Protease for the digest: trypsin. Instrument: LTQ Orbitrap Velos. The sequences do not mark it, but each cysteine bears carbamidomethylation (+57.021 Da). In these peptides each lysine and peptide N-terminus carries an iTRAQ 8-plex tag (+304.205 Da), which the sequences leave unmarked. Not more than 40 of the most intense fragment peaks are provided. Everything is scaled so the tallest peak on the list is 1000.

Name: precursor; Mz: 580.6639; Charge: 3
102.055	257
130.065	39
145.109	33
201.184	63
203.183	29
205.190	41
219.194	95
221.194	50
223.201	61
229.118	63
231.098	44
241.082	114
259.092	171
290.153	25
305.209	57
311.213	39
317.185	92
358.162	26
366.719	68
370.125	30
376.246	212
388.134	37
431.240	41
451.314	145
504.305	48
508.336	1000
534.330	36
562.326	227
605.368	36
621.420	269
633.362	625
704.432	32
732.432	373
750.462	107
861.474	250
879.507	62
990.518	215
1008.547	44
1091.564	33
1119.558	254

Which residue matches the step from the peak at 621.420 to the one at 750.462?
Observed 129.042, residue mass 129.043, matched to glutamate (E).

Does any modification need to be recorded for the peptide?
Modifications to report: none.

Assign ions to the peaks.
451.314  y1 +K
508.336  y2 +G
621.420  y3 +I
311.213  y3^2
750.462  y4 +E
879.507  y5 +E
1008.547  y6 +E
376.246  b1 +A
562.326  b2 +W
633.362  b3 +A
732.432  b4 +V
861.474  b5 +E
990.518  b6 +E
1119.558  b7 +E
534.330  a2
605.368  a3
704.432  a4
1091.564  a7
229.118  int. VE
231.098  int. EE-CO
241.082  int. EE-H2O
259.092  int. EE
358.162  int. VEE
370.125  int. EEE-H2O
388.134  int. EEE
102.055  imm E
305.209  cleaved tag

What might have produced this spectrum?
AWAVEEEIGK
Match probability: 99%
Lower-ranked matches: none found